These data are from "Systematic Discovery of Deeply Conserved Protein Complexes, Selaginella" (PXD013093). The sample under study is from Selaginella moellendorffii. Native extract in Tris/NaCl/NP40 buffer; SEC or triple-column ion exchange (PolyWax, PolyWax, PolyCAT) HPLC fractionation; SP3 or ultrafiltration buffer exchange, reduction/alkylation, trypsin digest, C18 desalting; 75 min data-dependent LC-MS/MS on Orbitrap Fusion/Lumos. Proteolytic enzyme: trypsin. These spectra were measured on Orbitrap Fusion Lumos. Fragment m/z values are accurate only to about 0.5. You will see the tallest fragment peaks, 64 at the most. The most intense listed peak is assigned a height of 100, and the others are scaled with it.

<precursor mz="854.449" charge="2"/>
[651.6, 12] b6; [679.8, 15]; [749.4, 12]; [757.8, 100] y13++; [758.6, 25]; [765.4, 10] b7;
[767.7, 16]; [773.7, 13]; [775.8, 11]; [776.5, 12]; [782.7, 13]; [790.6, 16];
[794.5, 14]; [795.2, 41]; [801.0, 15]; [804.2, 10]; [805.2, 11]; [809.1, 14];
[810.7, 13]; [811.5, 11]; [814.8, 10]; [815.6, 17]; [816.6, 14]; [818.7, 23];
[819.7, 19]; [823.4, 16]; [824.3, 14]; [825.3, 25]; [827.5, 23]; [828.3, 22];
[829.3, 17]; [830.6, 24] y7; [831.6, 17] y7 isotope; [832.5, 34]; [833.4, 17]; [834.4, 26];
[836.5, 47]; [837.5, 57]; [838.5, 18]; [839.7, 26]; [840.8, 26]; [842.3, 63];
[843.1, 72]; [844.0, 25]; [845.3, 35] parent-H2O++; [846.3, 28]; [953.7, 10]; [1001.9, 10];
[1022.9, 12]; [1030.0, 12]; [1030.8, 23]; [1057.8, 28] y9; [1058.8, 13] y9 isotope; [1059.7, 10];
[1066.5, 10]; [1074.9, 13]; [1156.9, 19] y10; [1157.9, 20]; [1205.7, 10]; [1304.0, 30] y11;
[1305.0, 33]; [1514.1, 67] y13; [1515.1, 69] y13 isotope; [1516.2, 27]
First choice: GHPIFVNLNYGTTFK - fairly high, 90%
Modifications: none
Molecular formula: C81H118N20O21
Theoretical neutral mass: 1706.8780 Da
Measured neutral mass: 1706.883 Da
Order not fixed by the main ion series: G1-H2, P3-I4, N9-K15